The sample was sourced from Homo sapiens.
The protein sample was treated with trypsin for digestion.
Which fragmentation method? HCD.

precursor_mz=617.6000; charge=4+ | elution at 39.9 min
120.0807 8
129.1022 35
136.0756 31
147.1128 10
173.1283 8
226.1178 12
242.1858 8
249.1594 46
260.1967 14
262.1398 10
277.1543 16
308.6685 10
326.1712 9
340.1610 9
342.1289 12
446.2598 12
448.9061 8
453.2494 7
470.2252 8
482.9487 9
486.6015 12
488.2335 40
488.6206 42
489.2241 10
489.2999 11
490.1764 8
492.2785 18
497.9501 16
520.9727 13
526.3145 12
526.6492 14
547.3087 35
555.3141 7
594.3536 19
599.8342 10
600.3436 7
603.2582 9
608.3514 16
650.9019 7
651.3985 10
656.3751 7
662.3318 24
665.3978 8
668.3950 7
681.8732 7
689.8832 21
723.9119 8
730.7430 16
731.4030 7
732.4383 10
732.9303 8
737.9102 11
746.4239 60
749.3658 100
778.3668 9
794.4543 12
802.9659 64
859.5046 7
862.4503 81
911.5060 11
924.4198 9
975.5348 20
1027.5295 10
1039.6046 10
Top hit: YILHRDLKPQNLLISDTGELK picked at isotope +1 0.90
Modifications: none; Matched intensity: 61%; Cleavages seen: 12 of 20; From protein: Cyclin-dependent kinase 14 (CDK14, O94921); Location: 251-271; Observed mass: 2466.371 Da (M+1 peak); Stretches of unproven order: Y1-I2, L3-L7, P9-N11, G18-E19
Marked peaks: 129.1022 = y1-18, 136.0756 = Imm-Y, 147.1128 = y1, 226.1178 = int. PQ, 242.1858 = y2-18, 249.1594 = a2, 260.1967 = y2, 277.1543 = b2, 340.1610 = int. PQN, 446.2598 = y4, 497.9501 = b12^3, 547.3087 = y5, 662.3318 = y6, 689.8832 = b11^2, 730.7430 = y19^3, 737.9102 = b12-17^2, 746.4239 = b12^2, 749.3658 = y7, 794.4543 = b13-17^2, 802.9659 = b13^2, 859.5046 = b14^2, 862.4503 = y8, 911.5060 = b7, 975.5348 = y9, 1039.6046 = b8